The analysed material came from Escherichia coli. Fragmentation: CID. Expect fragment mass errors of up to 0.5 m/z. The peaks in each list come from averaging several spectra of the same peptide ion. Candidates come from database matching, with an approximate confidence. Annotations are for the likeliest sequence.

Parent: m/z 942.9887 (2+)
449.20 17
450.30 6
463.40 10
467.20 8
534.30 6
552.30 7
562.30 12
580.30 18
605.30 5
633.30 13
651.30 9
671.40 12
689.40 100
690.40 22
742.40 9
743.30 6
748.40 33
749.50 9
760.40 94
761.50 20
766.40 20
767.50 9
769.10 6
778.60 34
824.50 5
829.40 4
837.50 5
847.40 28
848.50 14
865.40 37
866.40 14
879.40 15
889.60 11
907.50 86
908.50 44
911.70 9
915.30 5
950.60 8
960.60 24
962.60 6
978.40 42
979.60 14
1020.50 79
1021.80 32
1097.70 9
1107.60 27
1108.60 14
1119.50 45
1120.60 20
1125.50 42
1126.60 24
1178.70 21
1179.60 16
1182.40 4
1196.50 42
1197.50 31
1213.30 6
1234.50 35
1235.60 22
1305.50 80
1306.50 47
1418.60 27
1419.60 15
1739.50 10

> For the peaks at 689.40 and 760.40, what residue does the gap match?
Difference 71.00, in line with alanine (A) (residue mass 71.04).

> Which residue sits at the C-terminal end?
That is lysine (K).

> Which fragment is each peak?
463.40 -> y4, 689.40 -> y6 +PE, 760.40 -> y7 +A, 907.50 -> y8 +F, 1020.50 -> y9 +L, 1119.50 -> y10 +V, 1234.50 -> y11 +D, 1305.50 -> y12 +A, 1418.60 -> y13 +L, 778.60 -> y14^2 +H, 467.20 -> b4, 580.30 -> b5 +L, 651.30 -> b6 +A, 766.40 -> b7 +D, 865.40 -> b8 +V, 978.40 -> b9 +L, 1125.50 -> b10 +F, 1196.50 -> b11 +A, 742.40 -> y7-H2O, 449.20 -> b4-H2O, 562.30 -> b5-H2O, 633.30 -> b6-H2O, 748.40 -> b7-H2O, 847.40 -> b8-H2O, 1107.60 -> b10-H2O, 552.30 -> a5, 837.50 -> a8, 450.30 -> b4-H2O+i, 690.40 -> y6+i, 749.50 -> b7-H2O+i, 761.50 -> y7+i, 767.50 -> b7+i, 848.50 -> b8-H2O+i, 866.40 -> b8+i, 908.50 -> y8+i, 979.60 -> b9+i, 1108.60 -> b10-H2O+i, 1120.60 -> y10+i, 1126.60 -> b10+i, 1197.50 -> b11+i, 1235.60 -> y11+i, 1306.50 -> y12+i, 1419.60 -> y13+i

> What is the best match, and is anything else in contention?
ETVHLADVLFAPEQTSK (prob. 99%)

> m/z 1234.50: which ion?
The ion observed at m/z 1234.50 is y11. It represents the last 11 residues (DVLFAPEQTSK), charge 1+.

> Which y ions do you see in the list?
y4, y6, y7, y8, y9, y10, y11, y12, y13 and y14.